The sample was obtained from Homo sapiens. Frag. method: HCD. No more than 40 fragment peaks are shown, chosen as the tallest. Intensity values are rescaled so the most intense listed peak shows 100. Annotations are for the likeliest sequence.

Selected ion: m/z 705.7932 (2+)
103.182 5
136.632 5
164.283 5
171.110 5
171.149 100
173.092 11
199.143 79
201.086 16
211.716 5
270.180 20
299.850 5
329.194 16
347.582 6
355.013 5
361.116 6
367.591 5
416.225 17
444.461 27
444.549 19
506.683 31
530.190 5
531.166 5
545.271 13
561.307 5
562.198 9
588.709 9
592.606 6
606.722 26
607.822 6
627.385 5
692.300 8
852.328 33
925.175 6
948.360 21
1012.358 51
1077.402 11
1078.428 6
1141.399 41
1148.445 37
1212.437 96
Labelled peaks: y3 +GPR (329.194); y4 +S (416.225); y6 +M[Oxidation]E (692.300); y7 +C[Carbamidomethyl] (852.328); y8 +C[Carbamidomethyl] (1012.358); y8^2+ (506.683); y9 +E (1141.399); y10 +A (1212.437); y10^2+ (606.722); b2 +VV (199.143); b3 +A (270.180); y8-CH4SO (948.360); y9-CH4SO (1077.402); y9-H2O^2+ (562.198); y10-CH4SO (1148.445); a2 (171.149); internal AE-CO (173.092); internal AE (201.086); internal AEC[Carbamidomethyl] (361.116)
Leading candidate: VVAEC[Carbamidomethyl]C[Carbamidomethyl]M[Oxidation]ESGPR [0.99]
Chemical formula: C54H91N17O21S3
Monoisotopic mass: 1409.5738 Da
Precursor error: -1.4 ppm
Intensity explained: 80%
Bond coverage: 7 of 11
Taxon: Homo sapiens
Observed mass: 1409.572 Da
Order not fixed by the main ion series: M7-E8, G10-R12